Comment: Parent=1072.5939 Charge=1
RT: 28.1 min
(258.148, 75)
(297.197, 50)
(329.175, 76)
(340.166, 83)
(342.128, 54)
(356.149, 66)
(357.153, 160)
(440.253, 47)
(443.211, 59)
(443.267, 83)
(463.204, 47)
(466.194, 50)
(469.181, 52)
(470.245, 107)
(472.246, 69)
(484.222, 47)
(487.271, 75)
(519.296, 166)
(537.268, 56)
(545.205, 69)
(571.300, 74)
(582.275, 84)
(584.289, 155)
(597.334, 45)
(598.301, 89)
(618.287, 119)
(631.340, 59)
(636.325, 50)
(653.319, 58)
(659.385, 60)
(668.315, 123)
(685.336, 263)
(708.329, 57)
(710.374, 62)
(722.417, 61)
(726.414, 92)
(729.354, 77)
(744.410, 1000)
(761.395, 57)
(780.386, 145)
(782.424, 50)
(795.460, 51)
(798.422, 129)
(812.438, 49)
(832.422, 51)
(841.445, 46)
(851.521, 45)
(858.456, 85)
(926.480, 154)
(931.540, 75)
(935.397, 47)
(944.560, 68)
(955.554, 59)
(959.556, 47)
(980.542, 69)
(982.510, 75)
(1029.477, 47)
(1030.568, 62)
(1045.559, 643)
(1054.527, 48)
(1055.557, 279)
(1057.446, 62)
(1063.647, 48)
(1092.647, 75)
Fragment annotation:
519.296  y4
744.410  y6
858.456  y7
685.336  b6
798.422  b7
926.480  b8
537.268  b5-NH3
668.315  b6-NH3
1055.557  precursor-NH3
340.166  internal NPQ
470.245  internal PQML
598.301  internal PQMLQ
Leading candidate: TLNPQMLQK
Confidence: 0.99
Runners-up: -
PTMs: none; Chemical formula: C46H81N13O14S; Precursor error: +11.1 ppm; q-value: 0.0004; Source protein: Protein SDA1 homolog (SDAD1, Q9NVU7); Organism: Homo sapiens; Neutral mass: 1071.587 Da

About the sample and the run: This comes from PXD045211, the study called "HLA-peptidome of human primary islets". Taxon: Homo sapiens. Protease: none. Measured on timsTOF SCP.